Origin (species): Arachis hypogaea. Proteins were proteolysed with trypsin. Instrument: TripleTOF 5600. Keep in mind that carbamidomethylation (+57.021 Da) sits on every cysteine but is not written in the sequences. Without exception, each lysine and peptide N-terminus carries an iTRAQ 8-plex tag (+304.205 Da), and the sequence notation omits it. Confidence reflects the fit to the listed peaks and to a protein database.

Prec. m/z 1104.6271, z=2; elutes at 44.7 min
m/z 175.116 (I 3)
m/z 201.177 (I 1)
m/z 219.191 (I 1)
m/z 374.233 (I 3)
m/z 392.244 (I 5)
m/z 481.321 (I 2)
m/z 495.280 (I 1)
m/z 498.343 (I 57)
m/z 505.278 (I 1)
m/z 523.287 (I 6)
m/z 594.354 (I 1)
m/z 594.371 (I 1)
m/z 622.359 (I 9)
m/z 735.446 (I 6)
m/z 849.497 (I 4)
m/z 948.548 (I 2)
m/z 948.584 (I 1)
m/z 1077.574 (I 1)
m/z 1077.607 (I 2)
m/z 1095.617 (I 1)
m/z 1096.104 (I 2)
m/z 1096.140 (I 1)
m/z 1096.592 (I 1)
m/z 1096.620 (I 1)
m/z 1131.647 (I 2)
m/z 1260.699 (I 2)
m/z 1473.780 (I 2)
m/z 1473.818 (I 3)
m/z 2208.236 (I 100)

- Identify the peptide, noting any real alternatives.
  #1 SMVINVEYNQLDPLLR, 99%

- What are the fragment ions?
  175.116 is y(1), 392.244 is b(1), 481.321 is y(4)-NH3, 498.343 is y(4), 505.278 is b(2)-H2O, 523.287 is b(2), 594.354 is a(3), 622.359 is b(3), 735.446 is b(4), 849.497 is b(5), 948.548 is b(6), 1077.607 is b(7), 1095.617 is precursor-H2O++, 1096.104 is precursor-NH3++, 1473.780 is y(12)